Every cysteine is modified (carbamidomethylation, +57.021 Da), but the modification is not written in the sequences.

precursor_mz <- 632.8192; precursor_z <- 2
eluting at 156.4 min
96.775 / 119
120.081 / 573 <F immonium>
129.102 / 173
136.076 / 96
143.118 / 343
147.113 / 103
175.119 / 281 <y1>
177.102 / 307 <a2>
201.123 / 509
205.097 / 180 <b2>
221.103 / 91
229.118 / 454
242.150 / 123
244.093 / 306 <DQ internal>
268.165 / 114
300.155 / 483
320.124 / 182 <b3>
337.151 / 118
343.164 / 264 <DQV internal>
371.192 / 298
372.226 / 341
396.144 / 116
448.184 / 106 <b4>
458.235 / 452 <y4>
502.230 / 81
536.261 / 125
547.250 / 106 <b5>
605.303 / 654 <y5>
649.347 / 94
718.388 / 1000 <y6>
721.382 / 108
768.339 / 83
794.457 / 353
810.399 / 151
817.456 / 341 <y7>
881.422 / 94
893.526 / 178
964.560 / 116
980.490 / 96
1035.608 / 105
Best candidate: GFDQVIFPADR (confident)
Modified residues: none
Elemental formula: C58H85N15O17
Monoisotopic mass: 1263.6248 Da
Matched intensity: 48%
Backbone bonds with an ion: 7 of 10
Order taken from the database: G1-F2, P8-D10
Another precursor seems to contribute: DLAAVFFKPQK, 2+, precursor 632.36. Ions: y1 (147.113), b2 (229.118), b3 (300.155), b4 (371.192), y3 (372.226), y6 (794.457), y7 (893.526), y8 (964.560)

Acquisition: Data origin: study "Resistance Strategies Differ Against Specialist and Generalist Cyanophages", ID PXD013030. The sample: organism: Synechococcus; treatment: cyanophage infection. Digestion was done with trypsin. Peptides were fragmented with HCD and the spectra were recorded on Q Exactive.